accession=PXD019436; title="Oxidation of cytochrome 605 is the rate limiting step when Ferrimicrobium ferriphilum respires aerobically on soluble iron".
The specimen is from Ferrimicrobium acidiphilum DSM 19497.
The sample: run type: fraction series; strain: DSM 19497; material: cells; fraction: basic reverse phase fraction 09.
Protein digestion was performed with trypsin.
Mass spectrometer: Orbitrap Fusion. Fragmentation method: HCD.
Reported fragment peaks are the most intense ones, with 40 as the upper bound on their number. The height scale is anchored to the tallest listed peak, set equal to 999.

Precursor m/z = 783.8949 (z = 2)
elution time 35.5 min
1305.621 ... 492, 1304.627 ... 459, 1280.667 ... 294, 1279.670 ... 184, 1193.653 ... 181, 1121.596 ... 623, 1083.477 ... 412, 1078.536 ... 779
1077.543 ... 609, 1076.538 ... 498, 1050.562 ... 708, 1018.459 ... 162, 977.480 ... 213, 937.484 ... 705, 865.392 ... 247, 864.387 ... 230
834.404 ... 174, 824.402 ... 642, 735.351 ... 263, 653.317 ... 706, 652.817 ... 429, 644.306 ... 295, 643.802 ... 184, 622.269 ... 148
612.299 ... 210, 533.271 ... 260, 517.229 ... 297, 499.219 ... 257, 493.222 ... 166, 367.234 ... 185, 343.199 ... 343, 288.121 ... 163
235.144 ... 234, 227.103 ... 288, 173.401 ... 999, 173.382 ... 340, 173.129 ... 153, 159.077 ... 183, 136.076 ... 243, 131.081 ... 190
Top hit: SAESAAIIYQWAEK
Assignment confidence: 0.99
PTMs: none; Molecular formula: C71H107N17O23; From protein: Phosphoserine aminotransferase (serC, A0A0D8FYL1); Taxon: Ferrimicrobium acidiphilum; Residues the ladder does not order: S1-A2, S4-A5, Y9-Q10, W11-K14
Annotation: y8 at 1050.562, y7 at 937.484, y6 at 824.402, y9 at 1121.596, int(SAAI) at 343.199, b6 at 517.229, y5-NH3 at 644.306, y4 at 533.271, b6-H2O at 499.219, immonium Y at 136.076, b7-H2O at 612.299, a2 at 131.081, y11 at 1279.670, b2 at 159.077, b3 at 288.121